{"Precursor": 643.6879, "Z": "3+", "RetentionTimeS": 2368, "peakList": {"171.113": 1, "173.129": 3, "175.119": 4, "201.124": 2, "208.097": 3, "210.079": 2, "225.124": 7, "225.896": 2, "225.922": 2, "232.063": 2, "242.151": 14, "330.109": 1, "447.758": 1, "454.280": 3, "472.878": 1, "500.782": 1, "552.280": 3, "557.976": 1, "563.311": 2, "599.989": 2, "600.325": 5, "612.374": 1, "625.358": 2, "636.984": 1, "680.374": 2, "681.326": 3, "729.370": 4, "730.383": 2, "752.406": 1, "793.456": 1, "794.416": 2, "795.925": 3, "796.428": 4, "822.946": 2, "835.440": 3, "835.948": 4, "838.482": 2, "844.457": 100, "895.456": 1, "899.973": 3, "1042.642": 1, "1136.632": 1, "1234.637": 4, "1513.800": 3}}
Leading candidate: LQPSLRPEITLETFER (prob. 99%)
Precursor error: +2.7 ppm; Explained intensity: 78%; Bonds covered: 8 of 15; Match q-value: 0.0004; Neutral mass: 1928.042 Da; Order not shown by the fragments: L1-Q2, S4-R6, P7-I9, T13-E15
Labelled peaks:
ion	m/z
SL-CO internal	173.129
y1	175.119
SL internal	201.124
b2-NH3	225.124
b2	242.151
PSLR internal	454.280
y4	552.280
y14(3+)	563.311
PSLRPE internal	680.374
y5	681.326
y6	794.416
y13(2+)	795.925
y13(2+) 13C	796.428
y14-NH3(2+)	835.948
y14(2+)	844.457
y7	895.456
y15-NH3(2+)	899.973
y10	1234.637

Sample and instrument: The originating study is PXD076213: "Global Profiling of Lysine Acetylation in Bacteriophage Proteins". Peptides were generated by digestion with trypsin. Instrument used: Q Exactive HF. Fragmentation used: HCD.